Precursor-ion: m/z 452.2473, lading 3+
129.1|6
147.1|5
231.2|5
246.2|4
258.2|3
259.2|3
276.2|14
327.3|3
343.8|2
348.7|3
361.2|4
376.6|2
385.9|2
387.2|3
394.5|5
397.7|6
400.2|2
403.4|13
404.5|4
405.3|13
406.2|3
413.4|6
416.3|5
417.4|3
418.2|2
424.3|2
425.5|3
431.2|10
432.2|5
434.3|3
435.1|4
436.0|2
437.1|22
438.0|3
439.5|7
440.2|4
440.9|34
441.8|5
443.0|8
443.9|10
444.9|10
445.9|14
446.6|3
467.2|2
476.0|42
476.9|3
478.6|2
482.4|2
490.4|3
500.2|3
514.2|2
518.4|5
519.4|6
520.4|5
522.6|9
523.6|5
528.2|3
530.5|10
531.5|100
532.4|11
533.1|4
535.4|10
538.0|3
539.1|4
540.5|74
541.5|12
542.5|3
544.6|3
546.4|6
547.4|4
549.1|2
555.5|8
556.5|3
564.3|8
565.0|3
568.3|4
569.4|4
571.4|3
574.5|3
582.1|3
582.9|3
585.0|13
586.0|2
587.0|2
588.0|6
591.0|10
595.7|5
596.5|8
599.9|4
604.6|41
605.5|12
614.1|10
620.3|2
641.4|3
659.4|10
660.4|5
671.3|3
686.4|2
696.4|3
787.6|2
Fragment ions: 147.1 y1 | 246.2 y2 | 416.3 y4 | 530.5 y5 | 659.4 y6 | 787.6 y7 | 476.0 y8²⁺ | 540.5 y9²⁺ | 604.6 y10²⁺ | 403.4 y10³⁺ | 276.2 b2 | 405.3 b3 | 568.3 b4 | 696.4 b5 | 555.5 b9²⁺ | 531.5 y9-H2O²⁺ | 406.2 b3 13C | 660.4 y6 13C
Match: FKEYKENGLVK - 99%
PTMs: none
Molecular formula: C63H99N15O18
Theoretical neutral mass: 1353.7293 Da
Matched intensity: 45%
Backbone bonds with an ion: 9 of 10
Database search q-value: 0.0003
Protein: amidophosphoribosyltransferase (CHLRE_05g234638v5, A0A2K3DSL4)
Position in protein: 122-132
Order taken from the database: G8-L9

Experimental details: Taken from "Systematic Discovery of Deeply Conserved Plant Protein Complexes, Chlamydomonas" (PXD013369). The sample was taken from Chlamydomonas reinhardtii. Recorded for this sample: run type: fraction series; strain: UTEX 2337 (cell wall-less); material: whole cells; extract: nuclear extract (CelLytic PN kit); method: size exclusion fractionation (BioSep-SEC-s4000), Orbitrap Fusion; fraction: 34. Protease for the digest: trypsin. Fragments were measured at unit resolution, so match them within 0.5 m/z.